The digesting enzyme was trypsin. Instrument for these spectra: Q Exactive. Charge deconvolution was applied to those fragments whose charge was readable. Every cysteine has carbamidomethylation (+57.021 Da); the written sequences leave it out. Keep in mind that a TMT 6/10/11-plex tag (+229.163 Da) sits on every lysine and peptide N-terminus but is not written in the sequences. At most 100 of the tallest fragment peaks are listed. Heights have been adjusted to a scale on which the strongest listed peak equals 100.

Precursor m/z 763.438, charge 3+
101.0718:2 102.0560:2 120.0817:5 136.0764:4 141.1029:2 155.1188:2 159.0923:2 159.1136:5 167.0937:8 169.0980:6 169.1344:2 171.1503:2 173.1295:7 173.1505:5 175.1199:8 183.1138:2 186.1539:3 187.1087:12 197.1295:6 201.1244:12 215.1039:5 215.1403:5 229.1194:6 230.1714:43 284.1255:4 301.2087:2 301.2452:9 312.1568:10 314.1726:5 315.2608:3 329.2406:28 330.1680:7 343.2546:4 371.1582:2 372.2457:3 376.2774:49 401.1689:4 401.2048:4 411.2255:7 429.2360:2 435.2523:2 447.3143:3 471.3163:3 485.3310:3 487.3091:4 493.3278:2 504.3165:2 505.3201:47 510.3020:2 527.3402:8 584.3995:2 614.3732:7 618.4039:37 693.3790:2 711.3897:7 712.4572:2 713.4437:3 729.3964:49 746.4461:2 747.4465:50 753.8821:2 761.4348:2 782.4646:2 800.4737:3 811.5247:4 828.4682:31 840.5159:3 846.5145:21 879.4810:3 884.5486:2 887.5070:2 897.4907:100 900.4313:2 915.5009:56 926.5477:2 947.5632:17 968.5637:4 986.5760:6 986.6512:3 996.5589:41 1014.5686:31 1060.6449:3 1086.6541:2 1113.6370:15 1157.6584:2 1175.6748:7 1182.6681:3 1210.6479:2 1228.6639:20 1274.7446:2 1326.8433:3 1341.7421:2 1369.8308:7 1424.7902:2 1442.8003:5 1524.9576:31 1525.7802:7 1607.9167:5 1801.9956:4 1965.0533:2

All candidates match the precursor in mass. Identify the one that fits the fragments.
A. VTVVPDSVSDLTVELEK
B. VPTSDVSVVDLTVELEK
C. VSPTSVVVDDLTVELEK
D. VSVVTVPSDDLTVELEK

Answer: B (VPTSDVSVVDLTVELEK). Matching the b and y ions to the spectrum gives 14 for A, 20 for B, 15 for C and 13 for D.

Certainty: high, 99%
Matched peaks:
- b7-H2O, 897.4907
- b7, 915.5009
- y4, 747.4465
- b5, 729.3964
- y1, 376.2774
- y2, 505.3201
- intact tag, 230.1714
- b8-H2O, 996.5589
- y3, 618.4039
- b6, 828.4682
- b8, 1014.5686
- b1, 329.2406
- y5, 846.5145
- b10, 1228.6639
- y6, 947.5632
- b9, 1113.6370
- int VS, 187.1087
- int TV, 201.1244
- int DLT-H2O, 312.1568
- a1, 301.2452
- b3, 527.3402
- int DLT, 330.1680
- b4, 614.3732
- int TV-CO, 173.1295
- y8, 1175.6748
- b5-H2O, 711.3897
- a8, 986.5760
- int DL, 229.1194
- int LT-H2O, 197.1295
- int VS-H2O, 169.0980
- int DV, 215.1039
- int VS-CO, 159.1136
- b12, 1442.8003
- int LT, 215.1403
- int VVD, 314.1726
- y2-H2O, 487.3091
- int DVSV, 401.2048
- int PTSD, 401.1689
- y7, 1060.6449
- a6, 800.4737
- b11, 1341.7421
- y9, 1274.7446
- immonium E, 102.0560
- y8-H2O, 1157.6584
- b12-H2O, 1424.7902
- a7, 887.5070
- int TV-H2O, 183.1138
- int VDLT, 429.2360
- b10-H2O, 1210.6479